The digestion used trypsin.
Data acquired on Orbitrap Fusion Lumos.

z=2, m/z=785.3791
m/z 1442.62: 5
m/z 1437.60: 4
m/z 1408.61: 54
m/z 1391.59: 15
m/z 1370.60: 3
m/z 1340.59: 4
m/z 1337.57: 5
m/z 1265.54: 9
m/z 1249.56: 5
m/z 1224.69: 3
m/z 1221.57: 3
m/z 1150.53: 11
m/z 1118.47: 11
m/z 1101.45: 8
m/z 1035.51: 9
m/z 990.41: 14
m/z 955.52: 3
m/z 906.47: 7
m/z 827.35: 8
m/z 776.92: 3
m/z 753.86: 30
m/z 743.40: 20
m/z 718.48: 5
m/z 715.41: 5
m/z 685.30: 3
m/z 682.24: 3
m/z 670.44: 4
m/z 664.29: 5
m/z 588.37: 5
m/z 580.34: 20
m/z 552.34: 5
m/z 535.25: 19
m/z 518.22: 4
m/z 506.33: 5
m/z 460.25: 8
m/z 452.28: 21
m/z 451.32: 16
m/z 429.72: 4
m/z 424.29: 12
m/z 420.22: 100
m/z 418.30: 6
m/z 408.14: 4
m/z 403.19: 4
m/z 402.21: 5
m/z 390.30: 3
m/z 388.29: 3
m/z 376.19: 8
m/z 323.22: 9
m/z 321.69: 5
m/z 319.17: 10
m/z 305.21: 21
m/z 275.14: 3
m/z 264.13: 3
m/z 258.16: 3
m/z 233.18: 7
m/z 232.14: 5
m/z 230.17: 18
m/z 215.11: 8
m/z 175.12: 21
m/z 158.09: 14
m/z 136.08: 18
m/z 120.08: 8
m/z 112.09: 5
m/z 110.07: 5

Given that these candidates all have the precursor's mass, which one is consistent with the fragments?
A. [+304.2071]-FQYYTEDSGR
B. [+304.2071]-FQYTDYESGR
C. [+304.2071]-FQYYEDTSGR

Candidate C: [+304.2071]-FQYYEDTSGR. Per candidate, the matched b and y ions number 11 for A, 9 for B and 15 for C.

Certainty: confident
Ion assignments:
112.09: Imm-R-17
120.08: Imm-F
136.08: Imm-Y
158.09: y(1)-17
175.12: y(1)
215.11: y(2)-17
232.14: y(2)
305.21: intact tag
319.17: y(3)
402.21: y(4)-18
403.19: y(4)-17
408.14: internal-YED
420.22: y(4)
424.29: a(1)
452.28: b(1)
518.22: y(5)-17
535.25: y(5)
552.34: a(2)
580.34: b(2)
664.29: y(6)
715.41: a(3)
743.40: b(3)
827.35: y(7)
906.47: b(4)
990.41: y(8)
1035.51: b(5)
1101.45: y(9)-17
1118.47: y(9)
1150.53: b(6)